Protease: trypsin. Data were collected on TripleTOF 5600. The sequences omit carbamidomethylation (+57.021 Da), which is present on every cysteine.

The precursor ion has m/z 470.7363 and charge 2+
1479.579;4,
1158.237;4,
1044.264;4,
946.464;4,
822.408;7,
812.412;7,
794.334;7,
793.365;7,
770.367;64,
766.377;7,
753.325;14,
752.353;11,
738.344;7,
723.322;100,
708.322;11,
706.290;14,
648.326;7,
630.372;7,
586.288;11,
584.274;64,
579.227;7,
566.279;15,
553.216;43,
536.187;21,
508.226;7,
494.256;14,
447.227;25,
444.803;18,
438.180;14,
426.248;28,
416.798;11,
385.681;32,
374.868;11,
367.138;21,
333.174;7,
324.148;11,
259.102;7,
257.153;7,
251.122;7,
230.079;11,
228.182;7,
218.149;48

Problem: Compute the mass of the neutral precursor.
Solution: Multiplying (m/z − 1.00728) by 2 gives a neutral mass of 939.458 Da.

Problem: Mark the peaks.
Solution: 218.149 -> y2 +AK, 333.174 -> y3 +D, 447.227 -> y4 +N, 584.274 -> y5 +H, 770.367 -> y6 +W, 385.681 -> y6++, 494.256 -> b4, 723.322 -> b6 +ND, 566.279 -> y5-H2O, 752.353 -> y6-H2O, 753.325 -> y6-NH3, 706.290 -> b6-NH3, 230.079 -> int ND, 324.148 -> int WH, 367.138 -> int HND, 553.216 -> int WHND

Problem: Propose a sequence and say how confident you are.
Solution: GIWHNDAK - very high

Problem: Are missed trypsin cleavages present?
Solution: Zero missed sites.

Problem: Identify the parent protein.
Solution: creatine kinase (A0A8C7TQR7), residues 215 to 222 (shared; other genes: 10).

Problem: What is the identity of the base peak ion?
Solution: The ion b6 accounts for m/z 723.322: the first 6 residues (GIWHND), charge 1+.

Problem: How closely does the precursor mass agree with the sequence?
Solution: Calc. m/z 470.7354, error +1.9 ppm.